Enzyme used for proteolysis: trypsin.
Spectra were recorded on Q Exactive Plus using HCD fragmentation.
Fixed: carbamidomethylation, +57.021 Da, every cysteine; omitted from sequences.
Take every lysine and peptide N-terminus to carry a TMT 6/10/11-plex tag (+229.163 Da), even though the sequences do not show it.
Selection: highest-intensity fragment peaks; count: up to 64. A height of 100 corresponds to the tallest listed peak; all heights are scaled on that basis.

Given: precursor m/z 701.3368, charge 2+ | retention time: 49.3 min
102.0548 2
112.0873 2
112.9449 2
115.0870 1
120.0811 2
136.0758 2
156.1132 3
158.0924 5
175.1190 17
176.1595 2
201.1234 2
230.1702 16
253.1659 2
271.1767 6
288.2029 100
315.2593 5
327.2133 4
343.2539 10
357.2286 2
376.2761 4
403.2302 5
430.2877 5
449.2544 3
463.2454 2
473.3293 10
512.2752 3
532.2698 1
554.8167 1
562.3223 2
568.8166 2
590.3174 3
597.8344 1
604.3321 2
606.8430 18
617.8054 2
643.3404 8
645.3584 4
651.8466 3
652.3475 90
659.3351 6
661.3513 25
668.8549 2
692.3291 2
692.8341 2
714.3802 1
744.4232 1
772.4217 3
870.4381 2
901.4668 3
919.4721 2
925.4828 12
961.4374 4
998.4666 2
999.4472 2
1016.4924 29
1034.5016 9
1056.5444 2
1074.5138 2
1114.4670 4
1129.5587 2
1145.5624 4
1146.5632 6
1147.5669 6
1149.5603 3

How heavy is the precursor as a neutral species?
Mass (neutral) 1400.659 Da, computed as (m/z − 1.00728) × 2.

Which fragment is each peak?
{"imm. E": 102.05, "imm. R-NH3": 112.09, "y1-NH3+": 158.09, "y1+": 175.12, "intact tag": 230.17, "y2-NH3+": 271.18, "y2+": 288.20, "a1+": 315.26, "b1+": 343.25, "y3+": 403.23, "b2+": 430.29, "y4+": 532.27, "a3+": 562.32, "b3+": 590.32, "y5+": 645.36, "prec-H3PO4++": 652.35, "b4-H3PO4+": 659.34, "prec-H2O++": 692.33, "prec-H2O++ 13C": 692.83, "y6-H3PO4+": 714.38, "b5-H3PO4+": 772.42, "b6-H3PO4+": 901.47, "y8-H3PO4+": 961.44, "b6+": 999.45, "b7-H3PO4+": 1016.49, "b7+": 1114.47}

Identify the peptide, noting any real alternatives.
LSCS[+79.9663]LEDLR
Match confidence: almost certain, 99%

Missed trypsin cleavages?
The peptide contains none.

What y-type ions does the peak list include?
y1, y2, y3, y4 and y5.